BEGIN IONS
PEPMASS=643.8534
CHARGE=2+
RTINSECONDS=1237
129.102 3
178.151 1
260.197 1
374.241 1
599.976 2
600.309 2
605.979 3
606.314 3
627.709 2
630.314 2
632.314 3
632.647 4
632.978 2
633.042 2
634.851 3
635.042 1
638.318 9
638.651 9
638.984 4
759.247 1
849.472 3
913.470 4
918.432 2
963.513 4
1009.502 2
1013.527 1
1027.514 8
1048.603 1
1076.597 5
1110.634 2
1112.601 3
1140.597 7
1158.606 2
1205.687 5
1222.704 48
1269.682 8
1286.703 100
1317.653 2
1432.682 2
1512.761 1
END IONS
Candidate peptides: {"RLHGM[Oxidation]SSKNIK": 0.90}
Calculated mass: 1285.6925 Da
Mass error: -0.2 ppm
Source protein: G patch domain-containing protein 2 (GPATCH2, Q9NW75)
Location: 347-357
Measured neutral mass: 1285.692 Da
Stretches of unproven order: R1-K8
Fragment annotation: 129.102 -> y1-H2O | 260.197 -> y2 | 374.241 -> y3 | 634.851 -> prec-H2O++ | 849.472 -> b8-CH4SO | 913.470 -> b8 | 963.513 -> b9-CH4SO | 1009.502 -> b9-H2O | 1027.514 -> b9 | 1076.597 -> b10-CH4SO | 1112.601 -> y10-H2O | 1140.597 -> b10 | 1286.703 -> prec

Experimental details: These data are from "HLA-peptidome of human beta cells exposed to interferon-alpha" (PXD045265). The sample was obtained from Homo sapiens. Experimental condition: strain: ECN90 beta-cell line; material: pancreatic beta cells; treatment: interferon-alpha; fraction: even HPLC fractions pool. The peptides were not produced by a protease digestion step. Data acquired on Q Exactive HF.